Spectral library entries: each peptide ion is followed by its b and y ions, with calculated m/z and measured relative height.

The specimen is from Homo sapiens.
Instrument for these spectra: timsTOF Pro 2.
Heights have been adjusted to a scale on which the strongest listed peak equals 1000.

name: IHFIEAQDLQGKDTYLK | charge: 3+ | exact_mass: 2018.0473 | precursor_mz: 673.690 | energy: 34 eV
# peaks
    251.150 [609] "b2"
    260.197 [164] "y2"
    356.195 [367] "b6 2+"
    398.219 [1000] "b3"
    412.729 [477] "y7 2+"
    420.224 [86] "b7 2+"
    423.260 [336] "y3"
    476.759 [320] "y8 2+"
    477.738 [742] "b8 2+"
    511.303 [305] "b4"
    524.308 [477] "y4"
    533.301 [477] "y9 2+"
    590.814 [211] "y10 2+"
    598.309 [78] "b10 2+"
    639.335 [188] "y5"
    640.345 [383] "b5"
    690.362 [172] "y12 2+"
    690.867 [86] "b12 2+"
    711.382 [180] "b6"
    754.883 [422] "y13 2+"
    767.430 [180] "y6"
    798.904 [445] "b14 2+"
    811.425 [414] "y14 2+"
    824.451 [711] "y7"
    839.441 [203] "b7"
    884.959 [430] "y15 2+"
    952.510 [664] "y8"
    953.489 [164] "y16 2+"
    954.468 [188] "b8"
    1065.594 [94] "y9"
    1067.552 [320] "b9"
    1180.621 [172] "y10"
    1195.611 [172] "b10"
    1308.679 [86] "y11"
    1379.717 [94] "y12"
    1508.759 [78] "y13"

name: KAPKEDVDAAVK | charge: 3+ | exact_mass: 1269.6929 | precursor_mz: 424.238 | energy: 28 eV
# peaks
    246.181 [677] "y2"
    388.255 [323] "y4"
    425.287 [400] "b4"
    503.282 [1000] "y5"
    602.351 [323] "y6"
    846.420 [154] "y8"
    974.515 [446] "y9"

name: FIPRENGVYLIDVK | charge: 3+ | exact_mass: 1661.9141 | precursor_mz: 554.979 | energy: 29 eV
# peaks
    246.181 [311] "y2"
    361.208 [689] "y3"
    425.258 [689] "y7 2+"
    474.292 [755] "y4"
    587.376 [1000] "y5"
    653.362 [456] "y11 2+"
    701.888 [667] "y12 2+"
    750.440 [755] "y6"
    814.421 [111] "b7"
    913.489 [678] "b8"
    1020.572 [267] "y9"
    1076.552 [122] "b9"
    1417.747 [133] "b12"

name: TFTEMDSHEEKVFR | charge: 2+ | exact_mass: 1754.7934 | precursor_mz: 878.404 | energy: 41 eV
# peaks
    249.123 [639] "b2"
    322.187 [278] "y2"
    350.171 [222] "b3"
    421.256 [500] "y3"
    479.214 [629] "b4"
    549.351 [509] "y4"
    610.254 [241] "b5"
    678.393 [815] "y5"
    725.281 [1000] "b6"
    807.436 [102] "y6"
    812.313 [241] "b7"
    944.495 [241] "y7"
    949.372 [213] "b8"
    1031.527 [241] "y8"
    1078.415 [481] "b9"
    1146.554 [843] "y9"
    1207.457 [259] "b10"
    1277.594 [528] "y10"
    1406.637 [287] "y11"
    1434.621 [231] "b12"
    1507.685 [537] "y12"